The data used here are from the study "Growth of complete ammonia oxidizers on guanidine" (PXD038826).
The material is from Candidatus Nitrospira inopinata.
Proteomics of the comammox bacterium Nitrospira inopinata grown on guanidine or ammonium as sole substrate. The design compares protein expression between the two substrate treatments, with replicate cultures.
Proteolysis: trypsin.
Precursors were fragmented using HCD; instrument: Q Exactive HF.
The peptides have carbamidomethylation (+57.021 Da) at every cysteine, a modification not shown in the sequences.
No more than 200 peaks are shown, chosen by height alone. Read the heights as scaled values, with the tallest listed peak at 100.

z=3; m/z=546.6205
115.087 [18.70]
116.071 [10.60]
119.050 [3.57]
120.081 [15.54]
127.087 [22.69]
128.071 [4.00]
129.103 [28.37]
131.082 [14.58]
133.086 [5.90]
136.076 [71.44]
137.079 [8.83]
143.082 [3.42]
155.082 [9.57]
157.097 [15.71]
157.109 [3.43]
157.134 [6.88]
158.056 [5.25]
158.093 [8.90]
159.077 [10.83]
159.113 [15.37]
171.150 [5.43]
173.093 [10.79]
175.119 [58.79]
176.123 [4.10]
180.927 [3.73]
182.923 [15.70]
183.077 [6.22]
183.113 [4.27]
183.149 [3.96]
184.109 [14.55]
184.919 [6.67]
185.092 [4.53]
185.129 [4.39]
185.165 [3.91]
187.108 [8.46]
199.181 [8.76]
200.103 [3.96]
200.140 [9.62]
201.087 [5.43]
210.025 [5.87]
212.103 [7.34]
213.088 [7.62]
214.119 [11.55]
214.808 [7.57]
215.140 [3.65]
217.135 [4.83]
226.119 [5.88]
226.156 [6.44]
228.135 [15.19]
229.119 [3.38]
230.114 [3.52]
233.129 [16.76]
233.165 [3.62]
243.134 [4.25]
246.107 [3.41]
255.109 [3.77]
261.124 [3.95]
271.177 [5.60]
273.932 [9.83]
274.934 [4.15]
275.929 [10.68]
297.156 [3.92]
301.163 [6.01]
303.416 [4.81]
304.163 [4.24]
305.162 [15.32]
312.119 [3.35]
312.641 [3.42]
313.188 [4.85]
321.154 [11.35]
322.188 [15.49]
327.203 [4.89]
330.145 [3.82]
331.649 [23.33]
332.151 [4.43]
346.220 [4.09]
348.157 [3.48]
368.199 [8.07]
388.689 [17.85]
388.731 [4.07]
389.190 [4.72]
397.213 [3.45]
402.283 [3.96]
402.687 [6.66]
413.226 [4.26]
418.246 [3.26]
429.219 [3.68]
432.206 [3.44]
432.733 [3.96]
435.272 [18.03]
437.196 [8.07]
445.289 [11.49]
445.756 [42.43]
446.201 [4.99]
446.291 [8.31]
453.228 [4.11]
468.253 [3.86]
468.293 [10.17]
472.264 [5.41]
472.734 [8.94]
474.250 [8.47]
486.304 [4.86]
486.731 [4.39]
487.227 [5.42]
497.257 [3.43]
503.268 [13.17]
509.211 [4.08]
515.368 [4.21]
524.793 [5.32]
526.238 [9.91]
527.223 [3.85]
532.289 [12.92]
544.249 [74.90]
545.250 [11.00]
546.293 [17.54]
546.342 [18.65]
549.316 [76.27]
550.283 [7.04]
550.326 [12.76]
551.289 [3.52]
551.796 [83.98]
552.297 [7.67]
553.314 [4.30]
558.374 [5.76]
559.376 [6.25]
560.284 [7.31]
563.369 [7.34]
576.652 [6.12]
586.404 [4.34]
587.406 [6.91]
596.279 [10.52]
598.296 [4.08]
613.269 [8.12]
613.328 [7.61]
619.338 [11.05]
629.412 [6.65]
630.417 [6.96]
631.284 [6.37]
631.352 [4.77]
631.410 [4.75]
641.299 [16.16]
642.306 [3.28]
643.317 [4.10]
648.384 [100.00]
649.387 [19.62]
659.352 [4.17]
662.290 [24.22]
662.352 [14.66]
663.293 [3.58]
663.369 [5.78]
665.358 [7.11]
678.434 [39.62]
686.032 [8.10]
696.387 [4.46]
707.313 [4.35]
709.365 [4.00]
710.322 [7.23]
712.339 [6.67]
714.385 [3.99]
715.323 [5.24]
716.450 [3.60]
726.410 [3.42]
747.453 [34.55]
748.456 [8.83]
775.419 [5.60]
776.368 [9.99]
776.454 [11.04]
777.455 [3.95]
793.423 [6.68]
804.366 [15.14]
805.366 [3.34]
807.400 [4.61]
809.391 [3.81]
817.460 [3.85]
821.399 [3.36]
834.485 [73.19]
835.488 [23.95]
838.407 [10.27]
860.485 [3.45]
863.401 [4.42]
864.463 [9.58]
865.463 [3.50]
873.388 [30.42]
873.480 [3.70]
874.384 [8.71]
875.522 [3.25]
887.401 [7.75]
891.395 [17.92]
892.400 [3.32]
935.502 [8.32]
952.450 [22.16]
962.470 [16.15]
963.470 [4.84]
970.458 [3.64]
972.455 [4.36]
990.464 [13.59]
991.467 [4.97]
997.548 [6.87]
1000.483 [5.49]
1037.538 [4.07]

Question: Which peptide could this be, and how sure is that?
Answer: GSRQDPYSVVNIFR (99%)

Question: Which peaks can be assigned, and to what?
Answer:
- immonium F, 120.08
- immonium Y, 136.08
- immonium Y M+1, 137.08
- y1-H2O, 157.11
- y1-NH3, 158.09
- int(SV-CO), 159.11
- y1, 175.12
- y1 M+1, 176.12
- int(DP-CO), 185.09
- int(SV), 187.11
- int(NI-CO), 200.14
- int(DP), 213.09
- int(VN), 214.12
- int(NI), 228.14
- int(PY-CO), 233.13
- int(PY), 261.12
- b3, 301.16
- y2-NH3, 305.16
- b6-NH3++, 312.64
- int(VVN), 313.19
- b6++, 321.15
- y2, 322.19
- int(VNI), 327.20
- int(PYS-H2O), 330.15
- int(PYS), 348.16
- b7++, 402.69
- y3-NH3, 418.25
- b4, 429.22
- y3, 435.27
- b8-H2O++, 437.20
- b8++, 446.20
- b9-H2O++, 486.73
- b9-NH3++, 487.23
- b5-H2O, 526.24
- b5-NH3, 527.22
- y4-NH3, 532.29
- b5, 544.25
- b5 M+1, 545.25
- int(PYSVV), 546.29
- y4, 549.32
- y5-NH3, 631.35
- b6, 641.30
- b6 M+1, 642.31
- y5, 648.38
- y5 M+1, 649.39
- y6, 747.45
- y6 M+1, 748.46
- a7, 776.37
- b7, 804.37
- b7 M+1, 805.37
- y7-NH3, 817.46
- y7, 834.49
- y7 M+1, 835.49
- a8, 863.40
- b8-H2O, 873.39
- b8, 891.40
- b8 M+1, 892.40
- a9, 962.47
- a9 M+1, 963.47
- b9-H2O, 972.46
- b9, 990.46
- b9 M+1, 991.47
- y8, 997.55